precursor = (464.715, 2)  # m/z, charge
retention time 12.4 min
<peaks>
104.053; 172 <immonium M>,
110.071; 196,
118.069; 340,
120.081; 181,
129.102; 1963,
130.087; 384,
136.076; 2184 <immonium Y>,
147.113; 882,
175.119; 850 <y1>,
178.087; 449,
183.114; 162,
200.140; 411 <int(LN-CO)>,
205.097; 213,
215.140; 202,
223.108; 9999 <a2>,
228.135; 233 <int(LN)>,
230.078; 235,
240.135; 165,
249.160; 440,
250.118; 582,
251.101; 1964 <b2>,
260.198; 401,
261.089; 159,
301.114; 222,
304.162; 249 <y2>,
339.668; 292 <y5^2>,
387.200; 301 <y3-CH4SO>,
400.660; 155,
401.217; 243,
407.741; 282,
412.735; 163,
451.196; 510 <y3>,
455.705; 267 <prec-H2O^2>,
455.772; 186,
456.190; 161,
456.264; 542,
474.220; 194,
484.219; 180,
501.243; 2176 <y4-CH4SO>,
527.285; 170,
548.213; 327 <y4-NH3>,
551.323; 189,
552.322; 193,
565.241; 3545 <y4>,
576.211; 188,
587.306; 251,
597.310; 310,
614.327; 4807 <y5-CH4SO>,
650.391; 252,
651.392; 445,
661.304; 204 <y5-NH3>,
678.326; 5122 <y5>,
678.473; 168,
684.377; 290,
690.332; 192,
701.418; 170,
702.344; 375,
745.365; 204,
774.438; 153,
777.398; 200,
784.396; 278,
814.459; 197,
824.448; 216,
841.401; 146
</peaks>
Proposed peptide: SYLNM[Oxidation]ER
Certainty: 99%
Mods: oxidation on M5
Explained intensity: 71%
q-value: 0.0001
Organism: Methanococcus maripaludis
Residues whose order the peaks leave open: S1-Y2

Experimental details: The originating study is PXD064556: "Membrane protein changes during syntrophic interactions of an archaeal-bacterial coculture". Species in the dataset: Nitratidesulfovibrio vulgaris str. Hildenborough and Methanococcus maripaludis S2. Sample conditions: treatment: monoculture; material: whole cells; medium: CCMA medium, anaerobic, 37 °C; time: stationary phase. The peptides come from proteins digested with trypsin. These are HCD spectra acquired on Orbitrap Exploris 480.